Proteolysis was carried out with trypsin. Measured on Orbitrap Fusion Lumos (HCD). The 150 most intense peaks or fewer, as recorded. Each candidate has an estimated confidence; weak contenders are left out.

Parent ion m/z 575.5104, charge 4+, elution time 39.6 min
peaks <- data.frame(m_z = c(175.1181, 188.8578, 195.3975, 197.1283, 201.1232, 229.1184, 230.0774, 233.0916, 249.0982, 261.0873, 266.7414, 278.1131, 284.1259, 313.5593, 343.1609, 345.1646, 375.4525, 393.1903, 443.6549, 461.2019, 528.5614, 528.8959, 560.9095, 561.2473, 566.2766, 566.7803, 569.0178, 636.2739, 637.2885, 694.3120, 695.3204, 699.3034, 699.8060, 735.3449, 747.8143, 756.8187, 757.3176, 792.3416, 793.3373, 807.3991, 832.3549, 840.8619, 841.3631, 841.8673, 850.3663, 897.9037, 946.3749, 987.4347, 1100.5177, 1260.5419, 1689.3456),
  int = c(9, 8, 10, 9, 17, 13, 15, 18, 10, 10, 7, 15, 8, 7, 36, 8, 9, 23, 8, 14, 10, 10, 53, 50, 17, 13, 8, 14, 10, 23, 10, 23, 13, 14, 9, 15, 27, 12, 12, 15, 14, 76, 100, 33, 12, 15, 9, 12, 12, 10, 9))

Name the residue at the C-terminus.
Arginine (R)

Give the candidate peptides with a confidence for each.
YNDIIPADHC(cam)LHDVQDMSR
Chance of being right: 99%

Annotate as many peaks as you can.
175.1181  y1
201.1232  int DI-CO
229.1184  int DI
230.0774  int ND
261.0873  b2-NH3
278.1131  b2
284.1259  int PAD
343.1609  int NDI
393.1903  y3
528.5614  y13^3+
528.8959  y13^3+ isotope
560.9095  y14^3+
561.2473  y14^3+ isotope
636.2739  y5
699.3034  y11^2+
699.8060  y11^2+ isotope
735.3449  y6
747.8143  y12-H2O^2+
756.8187  y12^2+
757.3176  y12^2+ isotope
792.3416  y13^2+
832.3549  y7-H2O
840.8619  y14^2+
841.3631  y14^2+ isotope
841.8673  y14^2+ 2nd isotope
850.3663  y7
987.4347  y8
1100.5177  y9
1260.5419  y10